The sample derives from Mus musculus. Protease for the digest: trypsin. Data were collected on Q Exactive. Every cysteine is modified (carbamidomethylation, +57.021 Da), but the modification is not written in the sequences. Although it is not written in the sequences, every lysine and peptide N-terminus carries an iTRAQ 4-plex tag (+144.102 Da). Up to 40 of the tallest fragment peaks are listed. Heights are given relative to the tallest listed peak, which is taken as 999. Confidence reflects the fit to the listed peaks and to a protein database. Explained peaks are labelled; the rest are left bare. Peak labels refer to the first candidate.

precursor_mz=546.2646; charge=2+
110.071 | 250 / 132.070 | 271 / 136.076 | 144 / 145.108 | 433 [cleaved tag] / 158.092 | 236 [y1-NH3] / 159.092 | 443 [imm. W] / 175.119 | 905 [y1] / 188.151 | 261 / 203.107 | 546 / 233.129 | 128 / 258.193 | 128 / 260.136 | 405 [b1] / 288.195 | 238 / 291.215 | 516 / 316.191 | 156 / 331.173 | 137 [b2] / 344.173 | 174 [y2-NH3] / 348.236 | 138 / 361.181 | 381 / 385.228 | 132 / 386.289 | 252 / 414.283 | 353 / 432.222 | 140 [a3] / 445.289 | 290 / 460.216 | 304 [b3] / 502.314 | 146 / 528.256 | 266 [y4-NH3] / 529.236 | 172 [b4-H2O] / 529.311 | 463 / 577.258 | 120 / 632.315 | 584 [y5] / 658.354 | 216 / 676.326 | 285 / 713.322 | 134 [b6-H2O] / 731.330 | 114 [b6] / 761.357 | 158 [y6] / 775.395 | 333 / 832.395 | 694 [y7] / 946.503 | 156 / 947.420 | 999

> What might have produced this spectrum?
- DAESPSWR [0.99]

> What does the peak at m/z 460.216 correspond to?
That's b3 at m/z 460.216, in other words the first 3 residues (DAE), charge 1+.

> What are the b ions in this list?
b1, b2, b3 and b6.